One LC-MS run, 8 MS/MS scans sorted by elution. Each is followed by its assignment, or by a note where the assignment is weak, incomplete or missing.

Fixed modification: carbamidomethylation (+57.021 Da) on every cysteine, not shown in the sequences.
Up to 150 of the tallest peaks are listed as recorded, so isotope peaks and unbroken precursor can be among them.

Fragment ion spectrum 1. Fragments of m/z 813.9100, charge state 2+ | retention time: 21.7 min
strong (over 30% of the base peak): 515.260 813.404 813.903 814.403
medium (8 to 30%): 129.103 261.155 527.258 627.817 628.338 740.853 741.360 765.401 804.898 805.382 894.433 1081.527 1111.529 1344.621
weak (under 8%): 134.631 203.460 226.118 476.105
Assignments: 261.155 y2 +NK, 1111.529 y9, 515.260 b5, 628.338 b6 +L, 765.401 b7 +H, 894.433 b8 +E, 129.103 y1-H2O, 804.898 parent-NH3++, 813.404 parent++, 813.903 parent++ 13C, 814.403 parent++ 13C2
Proposed peptide: SRGVDLHEQSQQNK at M+1
P(correct): 80%
Next best: anything else, probability 20%

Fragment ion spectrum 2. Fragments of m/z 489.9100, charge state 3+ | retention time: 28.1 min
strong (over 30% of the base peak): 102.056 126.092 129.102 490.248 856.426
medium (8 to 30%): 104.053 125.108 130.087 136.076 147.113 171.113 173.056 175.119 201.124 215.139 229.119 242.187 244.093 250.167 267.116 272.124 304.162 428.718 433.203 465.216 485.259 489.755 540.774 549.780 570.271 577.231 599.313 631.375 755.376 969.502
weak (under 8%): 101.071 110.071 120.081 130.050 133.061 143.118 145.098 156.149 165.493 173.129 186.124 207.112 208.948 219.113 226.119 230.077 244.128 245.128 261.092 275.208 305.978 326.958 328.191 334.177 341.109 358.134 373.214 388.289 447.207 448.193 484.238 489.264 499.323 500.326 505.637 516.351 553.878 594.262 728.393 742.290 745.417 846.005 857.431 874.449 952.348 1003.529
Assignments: 147.113 y1 +K, 275.208 y2 +K, 388.289 y3 +L, 516.351 y4 +Q, 631.375 y5 +D, 745.417 y6 +N, 373.214 y6++, 874.449 y7 +E, 171.113 b1 +[+42.0106]-K, 334.177 b2 +Y, 465.216 b3 +M, 594.262 b4 +E, 129.102 y1-H2O, 130.087 y1-NH3, 499.323 y4-NH3, 250.167 y4-NH3++, 728.393 y6-NH3, 447.207 b3-H2O, 448.193 b3-NH3, 577.231 b4-NH3, 143.118 a1, 484.238 parent-NH3+++, 358.134 internal-NDQ, 101.071 imm(Q), 102.056 imm(E), 104.053 imm(M), 136.076 imm(Y), 500.326 y4-NH3 13C
Proposed peptide: [+42.0106]-KYMEENDQLKK
P(correct): 90%
Next best: nothing close
Formula: C63H102N16O22S | Theoretical neutral mass: 1466.7075 Da | Cleavages seen: 10 of 10 | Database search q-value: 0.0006 | Source protein: B-cell receptor-associated protein 31 (BCAP31, P51572) | Organism: Homo sapiens

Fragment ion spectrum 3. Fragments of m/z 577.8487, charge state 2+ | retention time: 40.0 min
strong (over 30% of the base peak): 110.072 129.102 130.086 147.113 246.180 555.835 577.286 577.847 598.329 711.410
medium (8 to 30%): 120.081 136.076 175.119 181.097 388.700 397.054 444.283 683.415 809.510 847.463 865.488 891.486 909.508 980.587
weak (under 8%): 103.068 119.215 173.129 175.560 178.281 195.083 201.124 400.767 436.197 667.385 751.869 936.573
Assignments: 147.113 y1 +K, 246.180 y2 +V, 444.283 y4 +PT, 598.329 b5, 711.410 b6 +L, 909.508 b8 +PT, 129.102 y1-H2O, 130.086 y1-NH3, 891.486 b8-H2O, 683.415 a6, 577.847 parent++
Proposed peptide: [+26.0157]-TRISNLPTVK
P(correct): 35%
Next best: anything else, probability 65%

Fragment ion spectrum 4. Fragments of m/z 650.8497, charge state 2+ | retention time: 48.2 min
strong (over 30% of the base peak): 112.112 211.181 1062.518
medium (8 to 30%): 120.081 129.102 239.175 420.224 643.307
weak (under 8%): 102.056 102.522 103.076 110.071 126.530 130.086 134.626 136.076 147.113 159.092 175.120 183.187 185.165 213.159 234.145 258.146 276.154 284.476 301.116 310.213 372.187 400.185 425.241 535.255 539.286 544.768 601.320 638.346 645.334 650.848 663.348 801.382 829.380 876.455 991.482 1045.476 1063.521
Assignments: 147.113 y1 +K, 234.145 y2 +S, 420.224 y3 +W, 535.255 y4 +D, 663.348 y5 +K, 876.455 y7 +NV, 991.482 y8 +D, 1062.518 y9 +A, 239.175 b2 +[+26.0157]-VI, 310.213 b3 +A, 425.241 b4 +D, 539.286 b5 +N, 638.346 b6 +V, 129.102 y1-H2O, 130.086 y1-NH3, 645.334 y5-H2O, 211.181 a2, 650.848 parent++, 301.116 internal-ADN, 400.185 internal-ADNV, 159.092 imm(W), 1063.521 y9 13C
Proposed peptide: [+26.0157]-VIADNVKDWSK
P(correct): 80%
Next best: anything else, probability 20%

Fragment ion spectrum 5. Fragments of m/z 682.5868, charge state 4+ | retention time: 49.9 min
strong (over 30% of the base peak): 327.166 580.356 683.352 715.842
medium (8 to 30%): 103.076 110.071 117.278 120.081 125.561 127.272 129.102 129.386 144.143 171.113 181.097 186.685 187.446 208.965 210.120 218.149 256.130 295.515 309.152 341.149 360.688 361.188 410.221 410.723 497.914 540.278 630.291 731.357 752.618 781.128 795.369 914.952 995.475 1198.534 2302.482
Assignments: 218.149 y2 +AK, 580.356 y5 +PHK, 995.475 y18++, 256.130 b2 +[+42.0106]-VN, 327.166 b3 +A, 540.278 b5 +VN, 129.102 y1-H2O, 309.152 b3-H2O, 110.071 imm(H)
Proposed peptide: [+42.0106]-VNAVNPTVVMTSM[+15.9949]GQATWSDPHKAK
P(correct): 20%
Next best: [+42.0106]-VNAVNPTVVM[+15.9949]TSMGQATWSDPHKAK, probability 15%; anything else, probability 65%
The site of the modification is ambiguous.

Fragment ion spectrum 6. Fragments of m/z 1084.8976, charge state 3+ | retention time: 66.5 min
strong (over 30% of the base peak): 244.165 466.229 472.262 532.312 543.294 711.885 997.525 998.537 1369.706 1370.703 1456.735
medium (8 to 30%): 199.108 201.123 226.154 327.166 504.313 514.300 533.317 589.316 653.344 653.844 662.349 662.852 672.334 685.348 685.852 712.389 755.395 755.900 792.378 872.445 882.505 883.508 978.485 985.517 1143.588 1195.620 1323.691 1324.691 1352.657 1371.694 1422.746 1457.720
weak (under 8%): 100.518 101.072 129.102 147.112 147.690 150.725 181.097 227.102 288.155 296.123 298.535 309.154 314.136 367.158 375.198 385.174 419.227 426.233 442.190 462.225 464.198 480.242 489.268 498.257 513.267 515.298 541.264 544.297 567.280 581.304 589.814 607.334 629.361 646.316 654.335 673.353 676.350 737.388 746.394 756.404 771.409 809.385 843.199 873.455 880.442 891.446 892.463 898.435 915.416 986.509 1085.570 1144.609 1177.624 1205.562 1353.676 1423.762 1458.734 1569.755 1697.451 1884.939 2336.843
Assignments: 147.112 y1 +K, 244.165 y2 +P, 375.198 y3 +M, 472.262 y4 +P, 543.294 y5 +A, 672.334 y6 +E, 771.409 y7 +V, 872.445 y8 +T, 985.517 y9 +L, 1143.588 y11 +GT, 1369.706 y13 +PE, 685.348 y13++, 1456.735 y14 +S, 419.227 b3 +[+26.0157]-KYT, 532.312 b4 +L, 629.361 b5 +P, 882.505 b8 +PGV, 997.525 b9 +D, 1195.620 b11 +PT, 1323.691 b12 +Q, 662.349 b12++, 1422.746 b13 +V, 711.885 b13++, 755.395 b14++ +S, 129.102 y1-H2O, 226.154 y2-H2O, 654.335 y6-H2O, 1352.657 y13-NH3, 676.350 y13-H2O++, 514.300 b4-H2O, 1177.624 b11-H2O, 589.316 b11-H2O++, 653.344 b12-H2O++, 746.394 b14-H2O++, 504.313 a4, 181.097 internal-PT-H2O, 199.108 internal-PT, 201.123 internal-SL, 227.102 internal-PE, 288.155 internal-SSL, 309.154 internal-PTQ-H2O, 327.166 internal-PTQ, 426.233 internal-PTQV, 442.190 internal-DPTQ, 466.229 internal-PPGVD, 498.257 internal-PEGTL, 513.267 internal-PTQVS, 101.072 imm(Q), 533.317 b4 13C, 544.297 y5 13C, 589.814 b11-H2O++ 13C, 653.844 b12-H2O++ 13C, 662.852 b12++ 13C, 685.852 y13++ 13C, 712.389 b13++ 13C, 755.900 b14++ 13C, 756.404 b14++ 13C2, 873.455 y8 13C, 883.508 b8 13C, 998.537 b9 13C, 1324.691 b12 13C, 1370.703 y13 13C
Proposed peptide: [+26.0157]-KYTLPPGVDPTQVSSSLSPEGTLTVEAPMPK
P(correct): 75%
Next best: anything else, probability 25%

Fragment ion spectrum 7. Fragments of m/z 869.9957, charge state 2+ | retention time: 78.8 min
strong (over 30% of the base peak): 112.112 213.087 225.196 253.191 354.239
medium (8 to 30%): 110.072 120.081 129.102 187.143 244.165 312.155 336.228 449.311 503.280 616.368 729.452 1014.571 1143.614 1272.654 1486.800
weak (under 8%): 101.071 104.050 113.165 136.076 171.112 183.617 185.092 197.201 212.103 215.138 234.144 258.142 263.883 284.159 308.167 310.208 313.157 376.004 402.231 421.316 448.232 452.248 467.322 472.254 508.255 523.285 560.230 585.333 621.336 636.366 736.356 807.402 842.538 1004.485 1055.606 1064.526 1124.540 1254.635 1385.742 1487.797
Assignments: 244.165 y2 +PK, 402.231 y4 +GT, 503.280 y5 +T, 616.368 y6 +L, 729.452 y7 +I, 842.538 y8 +I, 1014.571 y10 +GD, 1143.614 y11 +E, 1272.654 y12 +E, 1385.742 y13 +L, 1486.800 y14 +T, 253.191 b2 +[+26.0157]-II, 354.239 b3 +T, 467.322 b4 +L, 129.102 y1-H2O, 1254.635 y12-H2O, 336.228 b3-H2O, 449.311 b4-H2O, 112.112 a1, 225.196 a2, 187.143 internal-IT-CO, 215.138 internal-IT, 1487.797 y14 13C
Proposed peptide: [+26.0157]-IITLEEGDIILTGTPK
P(correct): 85%
Next best: anything else, probability 15%
Theoretical neutral mass: 1737.9764 Da | Cleavages seen: 11 of 15 | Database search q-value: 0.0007 | Source protein: Oxaloacetate tautomerase FAHD1, mitochondrial (FAHD1, Q6P587) | Organism: Homo sapiens

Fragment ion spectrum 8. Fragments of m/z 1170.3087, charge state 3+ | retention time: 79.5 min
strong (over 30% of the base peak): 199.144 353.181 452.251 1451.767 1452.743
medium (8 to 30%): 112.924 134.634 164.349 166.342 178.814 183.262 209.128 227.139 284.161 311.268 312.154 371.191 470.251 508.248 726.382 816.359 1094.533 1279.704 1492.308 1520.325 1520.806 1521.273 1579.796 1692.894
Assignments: 508.248 y4, 1094.533 y9, 1451.767 y12 +PFL, 726.382 y12++, 1579.796 y13 +Q, 1692.894 y14 +L, 1279.704 y23++, 1520.325 y28++, 227.139 b2 +[+42.0106]-AL, 284.161 b3 +G, 371.191 b4 +S, 209.128 b2-H2O, 353.181 b4-H2O, 452.251 b5-H2O, 1492.308 b29-H2O++, 199.144 a2, 312.154 internal-PVD
Proposed peptide: [+42.0106]-ALGSVGPVDLLVNNAAVALLQPFLEVTKEAFDR
P(correct): 40%
Next best: anything else, probability 60%

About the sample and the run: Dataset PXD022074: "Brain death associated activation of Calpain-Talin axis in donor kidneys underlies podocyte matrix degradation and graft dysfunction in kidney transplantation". The sample under study is from Homo sapiens. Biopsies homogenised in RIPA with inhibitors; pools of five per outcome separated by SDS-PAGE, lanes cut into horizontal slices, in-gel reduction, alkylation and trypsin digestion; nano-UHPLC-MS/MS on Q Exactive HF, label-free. Conditions of this sample: run type: fraction series; material: kidney cortex biopsy, pooled; fraction: gel slice 19. Digestion of the proteins employed trypsin. Instrument = Q Exactive HF.